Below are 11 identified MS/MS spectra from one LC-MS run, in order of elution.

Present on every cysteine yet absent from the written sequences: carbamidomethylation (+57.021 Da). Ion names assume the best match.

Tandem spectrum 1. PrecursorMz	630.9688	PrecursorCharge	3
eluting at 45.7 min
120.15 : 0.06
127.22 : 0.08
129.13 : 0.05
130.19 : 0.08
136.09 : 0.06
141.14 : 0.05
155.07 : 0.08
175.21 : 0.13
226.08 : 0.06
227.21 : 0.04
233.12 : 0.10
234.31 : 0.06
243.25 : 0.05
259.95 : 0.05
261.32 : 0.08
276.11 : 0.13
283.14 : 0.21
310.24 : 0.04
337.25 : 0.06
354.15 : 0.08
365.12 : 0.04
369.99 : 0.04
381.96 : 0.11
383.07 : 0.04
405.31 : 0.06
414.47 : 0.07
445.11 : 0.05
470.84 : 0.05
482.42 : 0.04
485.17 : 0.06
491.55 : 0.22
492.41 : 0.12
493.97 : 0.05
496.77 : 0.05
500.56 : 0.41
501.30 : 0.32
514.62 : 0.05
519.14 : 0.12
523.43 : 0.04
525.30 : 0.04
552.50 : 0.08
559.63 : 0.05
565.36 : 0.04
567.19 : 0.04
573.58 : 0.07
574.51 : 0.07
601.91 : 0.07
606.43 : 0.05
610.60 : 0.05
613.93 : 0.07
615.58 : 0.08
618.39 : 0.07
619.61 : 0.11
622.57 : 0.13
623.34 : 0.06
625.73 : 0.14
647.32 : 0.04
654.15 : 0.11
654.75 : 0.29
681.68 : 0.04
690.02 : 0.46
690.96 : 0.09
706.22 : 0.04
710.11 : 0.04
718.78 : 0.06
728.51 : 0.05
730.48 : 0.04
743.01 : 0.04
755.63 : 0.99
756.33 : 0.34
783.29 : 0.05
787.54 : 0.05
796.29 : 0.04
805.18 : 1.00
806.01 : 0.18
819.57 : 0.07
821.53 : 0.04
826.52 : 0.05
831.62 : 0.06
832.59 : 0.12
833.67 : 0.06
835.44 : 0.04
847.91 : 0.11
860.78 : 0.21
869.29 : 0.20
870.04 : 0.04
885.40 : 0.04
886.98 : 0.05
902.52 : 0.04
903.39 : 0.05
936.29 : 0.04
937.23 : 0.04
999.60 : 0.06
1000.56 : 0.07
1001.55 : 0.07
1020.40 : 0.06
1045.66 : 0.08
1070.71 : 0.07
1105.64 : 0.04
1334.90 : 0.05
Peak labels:
175.21 y1
276.11 y2
405.31 y3
625.73 y9^2
654.75 y10^2
690.02 y11^2
755.63 y12^2
805.18 y13^2
869.29 y14^2
155.07 b2
283.14 b3
381.96 b4
136.09 imm(Y)
383.07 b4 isotope
Candidates, best first:
1. GPQVMAGYWNRPEETR 99%
Calculated mass: 1889.8843 Da | Backbone bonds with an ion: 9 of 15 | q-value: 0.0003

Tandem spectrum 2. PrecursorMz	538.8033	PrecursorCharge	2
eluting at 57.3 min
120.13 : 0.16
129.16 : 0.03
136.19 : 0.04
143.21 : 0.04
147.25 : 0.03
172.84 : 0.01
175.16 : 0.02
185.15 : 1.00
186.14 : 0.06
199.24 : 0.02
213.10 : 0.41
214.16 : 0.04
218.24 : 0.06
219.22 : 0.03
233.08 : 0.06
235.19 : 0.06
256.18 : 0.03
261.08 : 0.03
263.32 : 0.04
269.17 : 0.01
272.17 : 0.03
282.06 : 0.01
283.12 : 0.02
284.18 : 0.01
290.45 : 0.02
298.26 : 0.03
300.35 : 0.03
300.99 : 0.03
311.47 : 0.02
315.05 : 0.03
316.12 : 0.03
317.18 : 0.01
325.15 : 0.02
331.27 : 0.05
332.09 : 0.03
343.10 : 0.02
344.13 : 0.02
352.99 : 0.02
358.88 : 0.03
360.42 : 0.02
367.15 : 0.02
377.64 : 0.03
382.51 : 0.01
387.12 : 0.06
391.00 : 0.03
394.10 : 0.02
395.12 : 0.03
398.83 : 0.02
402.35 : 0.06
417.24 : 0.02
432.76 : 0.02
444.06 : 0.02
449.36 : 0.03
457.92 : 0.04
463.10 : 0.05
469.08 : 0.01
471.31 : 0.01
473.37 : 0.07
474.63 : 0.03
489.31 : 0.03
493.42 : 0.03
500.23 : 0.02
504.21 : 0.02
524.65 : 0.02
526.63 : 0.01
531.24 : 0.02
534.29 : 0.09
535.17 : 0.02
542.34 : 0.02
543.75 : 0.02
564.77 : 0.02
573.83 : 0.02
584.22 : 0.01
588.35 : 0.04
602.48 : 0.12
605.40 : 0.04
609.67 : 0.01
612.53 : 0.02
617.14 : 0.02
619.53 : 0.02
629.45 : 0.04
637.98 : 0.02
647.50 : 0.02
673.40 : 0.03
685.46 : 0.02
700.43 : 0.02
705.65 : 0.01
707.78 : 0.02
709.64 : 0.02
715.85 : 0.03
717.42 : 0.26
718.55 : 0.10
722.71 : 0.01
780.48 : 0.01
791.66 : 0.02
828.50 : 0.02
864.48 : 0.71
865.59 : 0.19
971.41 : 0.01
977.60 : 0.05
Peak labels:
147.25 y1
218.24 y2
331.27 y3
402.35 y4
473.37 y5
602.48 y6
717.42 y7
864.48 y8
977.60 y9
213.10 b2
360.42 b3
129.16 y1-18
700.43 y7-17
185.15 a2
120.13 imm(F)
718.55 y7 isotope
865.59 y8 isotope
Candidates, best first:
1. VLFDEAAIAK 99%
Calculated mass: 1075.5914 Da | Backbone bonds with an ion: 9 of 9 | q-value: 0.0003 | From protein: Hypoxanthine phosphoribosyltransferase (hpt, A0A2N9AQD2) | Organism: Methylorubrum extorquens

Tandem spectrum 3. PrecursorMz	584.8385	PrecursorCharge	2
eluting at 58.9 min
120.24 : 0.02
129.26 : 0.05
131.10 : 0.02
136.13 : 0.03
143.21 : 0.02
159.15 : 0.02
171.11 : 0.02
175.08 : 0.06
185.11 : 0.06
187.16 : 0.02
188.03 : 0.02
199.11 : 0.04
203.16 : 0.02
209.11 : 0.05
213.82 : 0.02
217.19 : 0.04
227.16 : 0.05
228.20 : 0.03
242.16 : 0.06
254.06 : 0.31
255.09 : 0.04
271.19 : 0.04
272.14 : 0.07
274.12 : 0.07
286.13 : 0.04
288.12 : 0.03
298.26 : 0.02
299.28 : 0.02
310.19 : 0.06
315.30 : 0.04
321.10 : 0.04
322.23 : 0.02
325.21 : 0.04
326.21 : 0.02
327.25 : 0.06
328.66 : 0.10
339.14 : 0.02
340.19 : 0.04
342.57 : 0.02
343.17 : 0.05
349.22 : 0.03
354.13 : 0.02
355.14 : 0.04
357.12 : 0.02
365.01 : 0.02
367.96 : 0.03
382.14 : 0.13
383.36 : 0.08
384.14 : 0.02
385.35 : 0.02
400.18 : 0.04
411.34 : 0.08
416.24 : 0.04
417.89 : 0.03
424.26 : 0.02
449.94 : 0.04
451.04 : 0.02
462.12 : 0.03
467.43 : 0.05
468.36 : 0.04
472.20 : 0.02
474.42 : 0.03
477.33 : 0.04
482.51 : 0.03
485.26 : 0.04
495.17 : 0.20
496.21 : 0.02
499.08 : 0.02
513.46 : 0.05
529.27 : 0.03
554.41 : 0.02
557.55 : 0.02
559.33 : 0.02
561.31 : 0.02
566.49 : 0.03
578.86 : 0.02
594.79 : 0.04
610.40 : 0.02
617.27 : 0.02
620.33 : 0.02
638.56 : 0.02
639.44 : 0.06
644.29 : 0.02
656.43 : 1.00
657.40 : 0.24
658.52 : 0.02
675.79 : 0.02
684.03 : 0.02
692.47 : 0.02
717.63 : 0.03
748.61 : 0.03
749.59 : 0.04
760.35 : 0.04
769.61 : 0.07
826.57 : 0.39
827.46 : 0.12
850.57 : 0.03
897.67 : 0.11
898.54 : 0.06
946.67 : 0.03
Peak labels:
175.08 y1
274.12 y2
559.33 y5
656.43 y6
328.66 y6^2
769.61 y7
826.57 y8
897.67 y9
272.14 b3
343.17 b4
400.18 b5
513.46 b6
610.40 b7
254.06 b3-18
325.21 b4-18
382.14 b5-18
495.17 b6-18
315.30 a4
496.21 b6-18 isotope
657.40 y6 isotope
827.46 y8 isotope
898.54 y9 isotope
Candidates, best first:
1. GTLAGLPGVEVR 99%
Calculated mass: 1167.6612 Da | Backbone bonds with an ion: 7 of 11 | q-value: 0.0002 | From protein: ATP phosphoribosyltransferase (hisG, A0A1P8QWN9) | Organism: Methylorubrum extorquens

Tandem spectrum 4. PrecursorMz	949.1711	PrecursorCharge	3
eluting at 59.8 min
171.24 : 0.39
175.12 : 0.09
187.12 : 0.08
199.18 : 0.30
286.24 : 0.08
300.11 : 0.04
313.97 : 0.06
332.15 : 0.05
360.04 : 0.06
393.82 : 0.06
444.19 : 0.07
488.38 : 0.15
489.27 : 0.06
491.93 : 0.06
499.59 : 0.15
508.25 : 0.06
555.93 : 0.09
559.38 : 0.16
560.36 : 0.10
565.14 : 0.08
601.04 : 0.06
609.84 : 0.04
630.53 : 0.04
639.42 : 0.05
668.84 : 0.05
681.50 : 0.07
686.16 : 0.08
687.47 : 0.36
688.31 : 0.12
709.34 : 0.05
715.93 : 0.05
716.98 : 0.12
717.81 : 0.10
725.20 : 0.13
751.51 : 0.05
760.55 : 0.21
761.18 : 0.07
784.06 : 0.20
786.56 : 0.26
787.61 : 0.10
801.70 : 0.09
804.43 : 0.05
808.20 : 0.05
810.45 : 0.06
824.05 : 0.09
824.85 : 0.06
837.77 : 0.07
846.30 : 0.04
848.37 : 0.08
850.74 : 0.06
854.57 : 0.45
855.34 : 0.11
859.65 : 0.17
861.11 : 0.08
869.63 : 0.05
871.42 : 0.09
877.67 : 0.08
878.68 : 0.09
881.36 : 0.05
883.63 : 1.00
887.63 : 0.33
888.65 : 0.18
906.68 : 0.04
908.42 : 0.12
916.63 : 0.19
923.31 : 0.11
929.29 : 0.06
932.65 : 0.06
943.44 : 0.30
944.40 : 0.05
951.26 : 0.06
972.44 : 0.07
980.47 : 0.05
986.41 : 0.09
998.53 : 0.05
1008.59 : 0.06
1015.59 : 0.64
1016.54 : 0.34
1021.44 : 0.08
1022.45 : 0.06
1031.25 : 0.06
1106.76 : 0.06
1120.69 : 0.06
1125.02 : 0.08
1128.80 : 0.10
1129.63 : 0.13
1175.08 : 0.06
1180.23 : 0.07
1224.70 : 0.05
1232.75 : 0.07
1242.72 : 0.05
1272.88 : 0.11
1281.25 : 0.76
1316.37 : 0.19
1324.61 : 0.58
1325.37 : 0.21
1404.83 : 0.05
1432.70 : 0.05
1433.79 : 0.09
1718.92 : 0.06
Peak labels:
175.12 y1
488.38 y5
559.38 y6
687.47 y7
786.56 y8
393.82 y8^2
887.63 y9
1015.59 y10
1128.80 y11
686.16 y14^2
908.42 y18^2
986.41 y19^2
854.57 y24^3
1324.61 y25^2
199.18 b2
286.24 b3
1404.83 b12
824.05 b15^2
869.63 y9-18
1224.70 b11-17
171.24 a2
565.14 y11^2 or b10^2
859.65 y17^2 or b16^2
943.44 precursor-18^3
489.27 y5 isotope
688.31 y7 isotope
787.61 y8 isotope
888.65 y9 isotope
1016.54 y10 isotope
Candidates, best first:
1. VVSPDTFERPIYAGNAIQTVQAGAGKR 99%
Calculated mass: 2844.4882 Da | Backbone bonds with an ion: 15 of 26 | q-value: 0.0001 | From protein: Electron transfer flavoprotein subunit alpha (Mchl_1823, B7KV15) | Organism: Methylorubrum extorquens

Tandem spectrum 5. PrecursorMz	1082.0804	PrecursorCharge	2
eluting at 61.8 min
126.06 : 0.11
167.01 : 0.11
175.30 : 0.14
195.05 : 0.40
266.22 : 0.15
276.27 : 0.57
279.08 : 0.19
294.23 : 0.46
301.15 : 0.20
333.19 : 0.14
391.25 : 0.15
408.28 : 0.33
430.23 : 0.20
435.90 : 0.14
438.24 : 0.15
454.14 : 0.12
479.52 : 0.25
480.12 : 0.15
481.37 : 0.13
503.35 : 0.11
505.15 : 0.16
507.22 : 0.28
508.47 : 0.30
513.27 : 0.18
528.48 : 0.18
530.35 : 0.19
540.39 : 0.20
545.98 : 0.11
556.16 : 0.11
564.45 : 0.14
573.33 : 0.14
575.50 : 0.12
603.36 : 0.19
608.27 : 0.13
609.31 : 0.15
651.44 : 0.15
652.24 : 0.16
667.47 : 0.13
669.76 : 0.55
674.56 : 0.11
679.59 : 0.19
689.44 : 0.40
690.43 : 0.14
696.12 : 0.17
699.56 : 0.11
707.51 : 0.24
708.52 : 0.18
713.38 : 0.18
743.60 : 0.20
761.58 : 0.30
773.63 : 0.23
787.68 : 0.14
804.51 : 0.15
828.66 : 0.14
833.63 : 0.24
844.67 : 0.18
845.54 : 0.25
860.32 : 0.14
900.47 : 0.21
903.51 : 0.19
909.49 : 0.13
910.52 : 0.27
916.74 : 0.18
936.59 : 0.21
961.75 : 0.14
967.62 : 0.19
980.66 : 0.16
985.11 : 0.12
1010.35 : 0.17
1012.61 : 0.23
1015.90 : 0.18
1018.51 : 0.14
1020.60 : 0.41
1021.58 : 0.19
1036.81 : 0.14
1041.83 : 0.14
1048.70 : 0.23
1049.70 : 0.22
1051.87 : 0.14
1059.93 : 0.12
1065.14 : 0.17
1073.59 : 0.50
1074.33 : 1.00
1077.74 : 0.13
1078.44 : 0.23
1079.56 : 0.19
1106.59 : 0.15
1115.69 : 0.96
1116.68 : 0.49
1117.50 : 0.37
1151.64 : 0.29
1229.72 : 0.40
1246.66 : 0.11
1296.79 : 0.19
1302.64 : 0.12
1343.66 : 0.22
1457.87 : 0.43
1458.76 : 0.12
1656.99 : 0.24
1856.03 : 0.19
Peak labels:
175.30 y1
575.50 y5
1018.51 y10
1115.69 y11
1656.99 y16
985.11 y19^2
195.05 b2
294.23 b3
408.28 b4
507.22 b5
608.27 b6
707.51 b7
1048.70 b10
276.27 b3-18
391.25 b4-17
689.44 b7-18
804.51 b8-17
1457.87 b15-18
266.22 a3
1020.60 a10
1116.68 y11 isotope
1458.76 b15-18 isotope
Candidates, best first:
1. HGVNVTVNNLPVSGSIGETLR 98%
Calculated mass: 2162.1444 Da | Backbone bonds with an ion: 10 of 20 | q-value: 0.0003

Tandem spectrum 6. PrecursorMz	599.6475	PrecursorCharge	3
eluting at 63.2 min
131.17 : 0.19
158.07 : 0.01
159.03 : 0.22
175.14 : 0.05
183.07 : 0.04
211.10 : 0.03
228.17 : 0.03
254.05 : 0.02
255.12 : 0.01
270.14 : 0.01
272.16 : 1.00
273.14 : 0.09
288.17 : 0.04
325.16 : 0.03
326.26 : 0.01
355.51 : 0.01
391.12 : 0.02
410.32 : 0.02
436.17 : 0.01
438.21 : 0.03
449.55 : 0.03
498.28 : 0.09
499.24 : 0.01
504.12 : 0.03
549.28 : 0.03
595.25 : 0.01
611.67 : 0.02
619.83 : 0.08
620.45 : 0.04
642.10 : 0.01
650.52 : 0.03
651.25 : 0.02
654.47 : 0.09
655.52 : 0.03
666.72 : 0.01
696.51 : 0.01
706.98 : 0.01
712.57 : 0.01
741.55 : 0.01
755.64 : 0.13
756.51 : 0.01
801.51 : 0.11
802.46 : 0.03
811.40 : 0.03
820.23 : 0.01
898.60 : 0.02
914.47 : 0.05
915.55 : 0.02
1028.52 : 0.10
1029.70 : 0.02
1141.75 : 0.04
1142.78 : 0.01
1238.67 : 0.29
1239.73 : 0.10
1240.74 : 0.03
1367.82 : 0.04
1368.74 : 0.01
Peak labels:
175.14 y1
272.16 y2
650.52 y11^2
755.64 y13^2
504.12 y13^3
159.03 b2
288.17 b3
498.28 b5
1028.52 b10
654.47 y5-18
131.17 a2
499.24 b5 isotope
655.52 y5-18 isotope
1029.70 b10 isotope
Candidates, best first:
1. SAEPLNLFGVPERDPR 90%
Calculated mass: 1795.9217 Da | Backbone bonds with an ion: 6 of 15 | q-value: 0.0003

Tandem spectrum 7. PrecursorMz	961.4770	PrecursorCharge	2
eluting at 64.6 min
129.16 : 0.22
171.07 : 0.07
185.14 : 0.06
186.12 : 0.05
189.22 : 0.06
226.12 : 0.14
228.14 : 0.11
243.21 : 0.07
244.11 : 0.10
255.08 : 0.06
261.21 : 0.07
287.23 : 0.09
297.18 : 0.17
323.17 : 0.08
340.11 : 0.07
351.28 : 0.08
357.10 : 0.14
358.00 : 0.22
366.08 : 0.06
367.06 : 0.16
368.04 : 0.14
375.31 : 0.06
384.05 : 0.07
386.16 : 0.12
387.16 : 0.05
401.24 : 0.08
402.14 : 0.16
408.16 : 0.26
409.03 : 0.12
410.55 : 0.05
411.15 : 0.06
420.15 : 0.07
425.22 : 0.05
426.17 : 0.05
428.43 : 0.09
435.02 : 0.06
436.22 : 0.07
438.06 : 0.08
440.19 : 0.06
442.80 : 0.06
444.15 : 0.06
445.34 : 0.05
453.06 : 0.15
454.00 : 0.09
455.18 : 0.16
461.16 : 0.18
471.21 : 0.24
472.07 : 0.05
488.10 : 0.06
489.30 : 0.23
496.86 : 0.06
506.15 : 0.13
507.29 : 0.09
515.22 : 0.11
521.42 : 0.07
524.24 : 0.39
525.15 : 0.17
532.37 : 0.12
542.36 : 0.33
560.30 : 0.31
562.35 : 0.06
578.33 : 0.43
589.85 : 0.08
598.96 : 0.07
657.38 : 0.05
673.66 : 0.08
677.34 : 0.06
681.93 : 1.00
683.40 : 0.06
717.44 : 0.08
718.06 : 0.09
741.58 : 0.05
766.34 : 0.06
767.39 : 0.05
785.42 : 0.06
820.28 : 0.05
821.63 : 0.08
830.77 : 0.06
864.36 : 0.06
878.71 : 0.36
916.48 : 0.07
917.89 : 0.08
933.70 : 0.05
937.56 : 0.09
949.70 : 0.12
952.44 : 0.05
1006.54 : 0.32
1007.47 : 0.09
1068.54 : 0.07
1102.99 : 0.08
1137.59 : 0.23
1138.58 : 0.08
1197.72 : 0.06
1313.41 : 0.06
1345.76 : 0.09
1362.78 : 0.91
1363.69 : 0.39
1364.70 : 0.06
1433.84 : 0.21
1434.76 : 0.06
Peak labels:
351.28 y3
408.16 y4
521.42 y5
578.33 y6
677.34 y7
821.63 y9
949.70 y11
1006.54 y12
1137.59 y13
1362.78 y15
681.93 y15^2
1433.84 y16
717.44 y16^2
917.89 y21^2
489.30 b6
560.30 b7
657.38 b8
785.42 b9
916.48 b10
1345.76 y15-17
244.11 b3-18
471.21 b6-18
542.36 b7-18
532.37 a7
878.71 y10 or b21^2
472.07 b6-18 isotope
1007.47 y12 isotope
1138.58 y13 isotope
1363.69 y15 isotope
1434.76 y16 isotope
Candidates, best first:
1. SSSGGLAPQMGAGGSVGLGGKF 99%
Calculated mass: 1920.9364 Da | Backbone bonds with an ion: 13 of 21 | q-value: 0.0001 | From protein: Lipoprotein (KEC54_17305, A0A1P8QSJ1) | Organism: Methylorubrum extorquens

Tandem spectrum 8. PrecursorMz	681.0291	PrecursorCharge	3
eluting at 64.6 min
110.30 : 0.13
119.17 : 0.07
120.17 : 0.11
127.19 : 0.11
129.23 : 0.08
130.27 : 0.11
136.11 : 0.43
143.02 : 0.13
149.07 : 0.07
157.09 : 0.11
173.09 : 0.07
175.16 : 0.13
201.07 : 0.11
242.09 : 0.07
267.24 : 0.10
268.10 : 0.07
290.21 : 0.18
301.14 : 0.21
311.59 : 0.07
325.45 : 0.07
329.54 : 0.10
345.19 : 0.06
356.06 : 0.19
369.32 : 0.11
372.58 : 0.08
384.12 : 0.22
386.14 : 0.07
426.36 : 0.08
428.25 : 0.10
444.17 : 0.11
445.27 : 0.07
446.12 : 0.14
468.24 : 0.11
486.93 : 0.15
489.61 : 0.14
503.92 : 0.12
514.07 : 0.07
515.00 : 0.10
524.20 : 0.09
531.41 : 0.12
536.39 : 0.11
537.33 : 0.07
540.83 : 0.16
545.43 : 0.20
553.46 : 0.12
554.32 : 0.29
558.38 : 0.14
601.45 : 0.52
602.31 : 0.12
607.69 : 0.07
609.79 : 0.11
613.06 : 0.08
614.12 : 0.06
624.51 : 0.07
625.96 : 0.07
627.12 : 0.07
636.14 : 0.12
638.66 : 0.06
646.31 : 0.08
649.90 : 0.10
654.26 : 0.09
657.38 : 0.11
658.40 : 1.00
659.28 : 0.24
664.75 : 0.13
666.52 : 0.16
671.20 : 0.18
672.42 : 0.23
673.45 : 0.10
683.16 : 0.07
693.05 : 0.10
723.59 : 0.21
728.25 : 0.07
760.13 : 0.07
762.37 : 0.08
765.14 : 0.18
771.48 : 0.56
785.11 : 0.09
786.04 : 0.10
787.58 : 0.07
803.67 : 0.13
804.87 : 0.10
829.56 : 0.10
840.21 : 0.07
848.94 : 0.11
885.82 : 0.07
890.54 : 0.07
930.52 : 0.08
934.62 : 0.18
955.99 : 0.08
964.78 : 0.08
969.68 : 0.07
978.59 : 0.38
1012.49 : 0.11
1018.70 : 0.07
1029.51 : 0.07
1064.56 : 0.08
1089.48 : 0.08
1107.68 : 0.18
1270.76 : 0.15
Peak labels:
175.16 y1
290.21 y2
601.45 y5
658.40 y6
771.48 y7
934.62 y8
553.46 b5
666.52 b6
723.59 b7
503.92 b10^2
1107.68 b11
1270.76 b12
636.14 b12^2
536.39 b5-17
136.11 imm(Y)
602.31 y5 isotope
659.28 y6 isotope
Candidates, best first:
1. SVRPLLGPDATYLGPVDDR 99%
Calculated mass: 2040.0640 Da | Backbone bonds with an ion: 10 of 18 | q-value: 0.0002

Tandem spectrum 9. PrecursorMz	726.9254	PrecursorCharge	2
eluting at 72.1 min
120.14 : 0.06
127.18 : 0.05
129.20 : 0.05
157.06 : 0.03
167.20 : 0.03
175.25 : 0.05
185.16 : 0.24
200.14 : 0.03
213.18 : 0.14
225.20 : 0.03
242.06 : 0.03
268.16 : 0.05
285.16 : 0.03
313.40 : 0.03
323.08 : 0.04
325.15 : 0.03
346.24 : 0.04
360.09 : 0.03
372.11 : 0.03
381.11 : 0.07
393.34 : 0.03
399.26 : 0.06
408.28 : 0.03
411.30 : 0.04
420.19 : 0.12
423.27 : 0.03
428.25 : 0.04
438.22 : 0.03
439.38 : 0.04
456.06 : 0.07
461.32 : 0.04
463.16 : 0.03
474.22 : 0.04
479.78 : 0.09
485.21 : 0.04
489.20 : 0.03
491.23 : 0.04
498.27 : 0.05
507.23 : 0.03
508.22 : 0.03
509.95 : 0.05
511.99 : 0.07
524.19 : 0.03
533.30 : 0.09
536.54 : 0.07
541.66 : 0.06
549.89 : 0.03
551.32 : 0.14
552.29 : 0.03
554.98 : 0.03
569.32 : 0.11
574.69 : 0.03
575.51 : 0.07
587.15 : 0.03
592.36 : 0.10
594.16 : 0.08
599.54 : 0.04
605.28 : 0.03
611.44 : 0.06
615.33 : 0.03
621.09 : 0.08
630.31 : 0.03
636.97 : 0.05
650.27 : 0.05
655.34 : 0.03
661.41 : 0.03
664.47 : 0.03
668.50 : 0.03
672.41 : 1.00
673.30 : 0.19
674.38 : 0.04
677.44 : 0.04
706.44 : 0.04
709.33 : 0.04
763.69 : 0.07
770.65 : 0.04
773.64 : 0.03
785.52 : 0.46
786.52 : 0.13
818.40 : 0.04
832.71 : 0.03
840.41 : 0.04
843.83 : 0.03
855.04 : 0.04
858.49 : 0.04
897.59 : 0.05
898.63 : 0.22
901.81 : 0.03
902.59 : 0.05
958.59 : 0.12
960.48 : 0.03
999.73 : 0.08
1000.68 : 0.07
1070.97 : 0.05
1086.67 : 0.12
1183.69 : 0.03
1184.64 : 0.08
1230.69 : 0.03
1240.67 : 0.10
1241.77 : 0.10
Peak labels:
175.25 y1
474.22 y4
575.51 y5
672.41 y6
785.52 y7
898.63 y8
999.73 y9
1086.67 y10
1183.69 y11
592.36 y11^2
1240.67 y12
621.09 y12^2
213.18 b2
668.50 b7
399.26 y3-18
185.16 a2
673.30 y6 isotope
786.52 y7 isotope
Candidates, best first:
1. VIGPSTLLPTGIER 99%
Calculated mass: 1451.8348 Da | Backbone bonds with an ion: 10 of 13 | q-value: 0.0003 | From protein: Aspartate carbamoyltransferase catalytic subunit (pyrB, A9W737) | Organism: Methylorubrum extorquens

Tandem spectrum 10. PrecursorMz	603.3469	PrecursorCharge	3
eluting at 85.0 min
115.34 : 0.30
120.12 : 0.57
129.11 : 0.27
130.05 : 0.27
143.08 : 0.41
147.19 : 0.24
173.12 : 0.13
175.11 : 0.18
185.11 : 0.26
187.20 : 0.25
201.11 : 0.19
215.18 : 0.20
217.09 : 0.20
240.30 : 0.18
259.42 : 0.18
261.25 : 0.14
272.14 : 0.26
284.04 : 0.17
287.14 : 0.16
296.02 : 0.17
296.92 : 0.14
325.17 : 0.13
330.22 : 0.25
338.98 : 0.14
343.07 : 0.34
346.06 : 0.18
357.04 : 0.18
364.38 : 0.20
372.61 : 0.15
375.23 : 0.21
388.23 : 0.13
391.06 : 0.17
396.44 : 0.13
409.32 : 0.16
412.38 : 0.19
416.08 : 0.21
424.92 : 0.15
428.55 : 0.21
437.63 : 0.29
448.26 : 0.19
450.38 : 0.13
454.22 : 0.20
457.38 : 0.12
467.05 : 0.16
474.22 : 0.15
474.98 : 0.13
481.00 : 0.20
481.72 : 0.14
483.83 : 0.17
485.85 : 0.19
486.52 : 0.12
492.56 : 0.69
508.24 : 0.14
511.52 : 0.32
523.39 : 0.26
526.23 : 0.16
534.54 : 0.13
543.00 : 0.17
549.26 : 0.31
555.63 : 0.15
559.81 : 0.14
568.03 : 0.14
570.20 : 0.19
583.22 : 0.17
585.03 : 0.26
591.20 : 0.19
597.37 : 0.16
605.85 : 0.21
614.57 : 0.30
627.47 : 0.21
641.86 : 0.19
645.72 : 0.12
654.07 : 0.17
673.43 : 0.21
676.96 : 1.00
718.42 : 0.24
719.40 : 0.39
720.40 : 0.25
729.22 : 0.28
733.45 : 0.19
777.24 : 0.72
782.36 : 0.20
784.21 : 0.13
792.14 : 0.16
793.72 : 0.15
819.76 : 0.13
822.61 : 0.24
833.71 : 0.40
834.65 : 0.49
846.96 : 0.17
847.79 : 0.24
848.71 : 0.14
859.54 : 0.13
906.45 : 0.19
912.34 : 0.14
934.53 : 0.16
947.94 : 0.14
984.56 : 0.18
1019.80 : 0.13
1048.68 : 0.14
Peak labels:
147.19 y1
718.42 y7
984.56 y9
492.56 y9^2
549.26 y10^2
585.03 y11^2
676.96 y13^2
733.45 y14^2
777.24 y15^2
833.71 y16^2
143.08 b2
343.07 b4
325.17 b4-18
Candidates, best first:
1. AALSLALALHELATNATK 99%
Calculated mass: 1807.0203 Da | Backbone bonds with an ion: 9 of 17 | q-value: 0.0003

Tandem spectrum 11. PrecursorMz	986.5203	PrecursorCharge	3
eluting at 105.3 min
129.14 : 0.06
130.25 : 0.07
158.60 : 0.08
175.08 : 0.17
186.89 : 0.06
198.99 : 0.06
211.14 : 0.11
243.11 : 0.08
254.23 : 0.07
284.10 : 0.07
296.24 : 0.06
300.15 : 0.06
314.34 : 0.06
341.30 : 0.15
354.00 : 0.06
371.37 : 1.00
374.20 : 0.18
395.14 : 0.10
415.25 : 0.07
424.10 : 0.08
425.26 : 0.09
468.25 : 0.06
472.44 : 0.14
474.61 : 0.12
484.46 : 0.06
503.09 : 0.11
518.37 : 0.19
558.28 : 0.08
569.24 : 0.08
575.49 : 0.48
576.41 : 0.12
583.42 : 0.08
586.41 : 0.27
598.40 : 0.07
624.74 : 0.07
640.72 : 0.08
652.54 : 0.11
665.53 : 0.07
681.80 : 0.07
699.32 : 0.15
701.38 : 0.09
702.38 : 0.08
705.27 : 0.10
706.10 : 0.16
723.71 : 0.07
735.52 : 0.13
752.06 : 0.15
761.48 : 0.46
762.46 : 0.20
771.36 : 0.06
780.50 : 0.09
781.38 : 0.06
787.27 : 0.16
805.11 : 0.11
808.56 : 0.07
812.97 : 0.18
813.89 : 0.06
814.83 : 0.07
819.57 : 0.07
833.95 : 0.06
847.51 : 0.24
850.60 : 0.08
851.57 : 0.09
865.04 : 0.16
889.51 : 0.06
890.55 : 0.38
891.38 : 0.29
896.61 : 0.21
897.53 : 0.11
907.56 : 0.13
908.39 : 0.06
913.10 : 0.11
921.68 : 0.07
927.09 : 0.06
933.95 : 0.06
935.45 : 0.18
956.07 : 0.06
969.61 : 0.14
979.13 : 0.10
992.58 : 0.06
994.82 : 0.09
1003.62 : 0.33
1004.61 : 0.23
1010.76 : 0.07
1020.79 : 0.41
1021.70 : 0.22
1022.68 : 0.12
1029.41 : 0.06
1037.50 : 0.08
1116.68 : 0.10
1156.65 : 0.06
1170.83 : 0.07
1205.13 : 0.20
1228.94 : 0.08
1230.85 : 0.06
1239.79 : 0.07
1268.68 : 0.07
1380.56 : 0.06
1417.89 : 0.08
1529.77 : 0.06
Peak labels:
175.08 y1
371.37 y3
518.37 y4
575.49 y5
761.48 y7
890.55 y8
1003.62 y9
1116.68 y10
969.61 y17^2
652.54 b7
850.60 b9
907.56 b10
1020.79 b11
1230.85 b13
1417.89 y13-18
889.51 b10-18
576.41 y5 isotope
762.46 y7 isotope
908.39 b10 isotope
1004.61 y9 isotope
1021.70 b11 isotope
Candidates, best first:
1. LVGSHSAVVGLPLYETMSLLEGEGFPVR 90%
Calculated mass: 2956.5368 Da | Backbone bonds with an ion: 13 of 27 | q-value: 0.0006

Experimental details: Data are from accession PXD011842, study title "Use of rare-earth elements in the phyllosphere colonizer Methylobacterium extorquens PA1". The sample was taken from Methylorubrum extorquens PA1. Conditions of this sample: strain: PA1; material: bacterial cells. Cleavage enzyme: trypsin. Spectra were recorded on Orbitrap Fusion using HCD fragmentation. Fragment m/z values are accurate only to about 0.5.